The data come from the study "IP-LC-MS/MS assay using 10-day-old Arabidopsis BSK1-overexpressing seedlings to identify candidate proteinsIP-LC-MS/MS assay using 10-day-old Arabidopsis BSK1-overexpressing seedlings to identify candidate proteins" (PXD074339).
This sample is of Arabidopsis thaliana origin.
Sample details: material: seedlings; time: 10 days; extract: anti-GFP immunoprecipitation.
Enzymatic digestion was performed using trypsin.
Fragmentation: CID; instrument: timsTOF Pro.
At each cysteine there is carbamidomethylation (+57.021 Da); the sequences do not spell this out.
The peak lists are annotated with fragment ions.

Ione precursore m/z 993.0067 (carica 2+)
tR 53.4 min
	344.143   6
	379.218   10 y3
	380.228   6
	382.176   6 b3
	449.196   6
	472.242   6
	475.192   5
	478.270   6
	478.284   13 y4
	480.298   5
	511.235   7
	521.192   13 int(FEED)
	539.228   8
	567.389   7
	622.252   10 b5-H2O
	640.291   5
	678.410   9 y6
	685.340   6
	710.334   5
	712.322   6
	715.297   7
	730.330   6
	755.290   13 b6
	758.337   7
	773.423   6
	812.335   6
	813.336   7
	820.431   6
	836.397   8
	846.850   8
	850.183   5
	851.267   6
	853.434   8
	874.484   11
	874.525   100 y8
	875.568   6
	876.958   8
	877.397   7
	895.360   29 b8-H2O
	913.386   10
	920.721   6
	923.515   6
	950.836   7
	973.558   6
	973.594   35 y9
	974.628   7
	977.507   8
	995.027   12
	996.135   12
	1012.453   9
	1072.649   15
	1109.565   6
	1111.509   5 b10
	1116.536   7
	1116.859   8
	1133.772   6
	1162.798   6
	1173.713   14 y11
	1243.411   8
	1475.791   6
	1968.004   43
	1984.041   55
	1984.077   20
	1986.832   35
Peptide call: SFFEEDGTVVPVTVVGFR, strong
Error: +2.3 ppm
Matched intensity: 34%
Cleavages seen: 8 of 17
Neutral mass: 1983.999 Da
Residues whose order the peaks leave open: S1-F3, E4-D6, T8-V9, P11-V12, T13-V14, G16-R18